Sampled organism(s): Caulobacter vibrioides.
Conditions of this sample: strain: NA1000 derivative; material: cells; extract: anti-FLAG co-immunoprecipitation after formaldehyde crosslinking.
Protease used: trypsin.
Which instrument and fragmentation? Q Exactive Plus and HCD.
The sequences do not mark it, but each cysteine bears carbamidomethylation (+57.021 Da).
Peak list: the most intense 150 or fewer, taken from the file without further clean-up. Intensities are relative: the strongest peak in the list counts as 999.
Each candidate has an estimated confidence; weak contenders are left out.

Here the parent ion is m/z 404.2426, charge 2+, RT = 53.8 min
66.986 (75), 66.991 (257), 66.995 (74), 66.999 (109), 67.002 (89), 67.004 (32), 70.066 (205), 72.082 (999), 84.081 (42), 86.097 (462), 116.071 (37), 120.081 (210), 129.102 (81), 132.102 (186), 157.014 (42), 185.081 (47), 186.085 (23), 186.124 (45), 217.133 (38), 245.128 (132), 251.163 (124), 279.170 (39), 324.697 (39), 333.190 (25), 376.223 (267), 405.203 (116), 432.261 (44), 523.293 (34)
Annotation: imm(V) 72.082, imm(L/I) 86.097, y3+ 376.223, imm(F) 120.081, imm(P) 70.066, y1+ 132.102, internal FP 245.128, a2+ 129.102, internal GK 186.124, b4+ 432.261, imm(K-NH3) 84.081, y2+ 279.170, internal FP-CO 217.133, y4+ 523.293, internal GKF 333.190
Proposed peptide: VGKFPFL
Certainty: 0.95
Calculated monoisotopic mass: 806.4691 Da | Precursor mass error: +2.0 ppm | Explained intensity: 73% | Bonds covered: 4 of 6 | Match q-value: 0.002 | Protein: Dihydrolipoyl dehydrogenase (CCNA_00346, A0A0H3C3C8) | Position in protein: 376-382 | Taxon: Caulobacter vibrioides | Measured neutral mass: 806.471 Da